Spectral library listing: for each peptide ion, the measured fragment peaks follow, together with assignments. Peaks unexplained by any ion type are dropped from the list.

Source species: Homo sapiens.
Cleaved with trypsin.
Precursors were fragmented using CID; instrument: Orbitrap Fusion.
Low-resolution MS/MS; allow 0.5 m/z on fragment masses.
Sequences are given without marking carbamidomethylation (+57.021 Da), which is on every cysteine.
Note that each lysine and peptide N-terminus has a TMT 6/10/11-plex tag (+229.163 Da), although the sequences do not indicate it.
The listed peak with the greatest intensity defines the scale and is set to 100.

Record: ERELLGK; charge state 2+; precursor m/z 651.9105
• 376.19/10 <y1>
• 433.23/13 <y2>
• 472.89/29 <y6(2+)>
• 546.29/6 <y3>
• 643.23/100 <p-H2O(2+)>
• 659.41/8 <y4>
• 788.47/13 <y5>
• 870.61/4 <b5>
Conf.: 98%

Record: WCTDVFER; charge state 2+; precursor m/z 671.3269
• 388.24/3 <a1>
• 416.20/10 <b1>
• 434.20/4 <y3-NH3>
• 451.13/5 <y3>
• 533.28/2 <y4-NH3>
• 550.22/100 <y4>
• 551.17/7 <y4 M+1>
• 576.32/8 <b2>
• 649.40/12 <a3>
• 662.40/16 <p-H2O(2+)>
• 665.34/5 <y5>
• 677.34/3 <b3>
• 766.40/4 <y6>
• 792.32/97 <b4>
• 793.36/8 <b4 M+1>
• 891.35/20 <b5>
• 892.28/2 <b5 M+1>
• 926.36/16 <y7>
• 927.38/4 <y7 M+1>
• 1038.45/12 <b6>
• 1139.51/2 <a7>
• 1167.44/29 <b7>
• 1168.44/6 <b7 M+1>
Conf.: 99%